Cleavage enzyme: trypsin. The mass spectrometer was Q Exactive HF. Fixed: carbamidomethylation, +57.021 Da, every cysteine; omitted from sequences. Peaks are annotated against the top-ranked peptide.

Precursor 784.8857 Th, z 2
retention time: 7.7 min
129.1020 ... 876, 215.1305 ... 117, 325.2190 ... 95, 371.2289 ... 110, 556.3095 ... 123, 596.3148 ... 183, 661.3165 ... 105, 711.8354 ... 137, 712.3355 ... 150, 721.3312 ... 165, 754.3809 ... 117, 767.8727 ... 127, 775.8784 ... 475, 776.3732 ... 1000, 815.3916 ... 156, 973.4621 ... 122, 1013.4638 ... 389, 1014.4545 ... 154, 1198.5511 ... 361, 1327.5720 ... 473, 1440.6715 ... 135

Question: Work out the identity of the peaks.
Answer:
ion	m/z
y5	596.3148
y7	754.3809
y10	1013.4638
y13	1198.5511
y15	1440.6715
b3	371.2289
b6	556.3095
b9	815.3916
b11	973.4621
b14++	661.3165
b15++	711.8354
y1-H2O	129.1020
y15-NH3++	712.3355
prec-H2O++	775.8784
prec-NH3++	776.3732

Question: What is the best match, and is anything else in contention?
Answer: KIEGGAGSDASPNHTK
Probability correct: 99%

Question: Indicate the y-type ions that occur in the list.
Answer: y5, y7, y10, y13 and y15.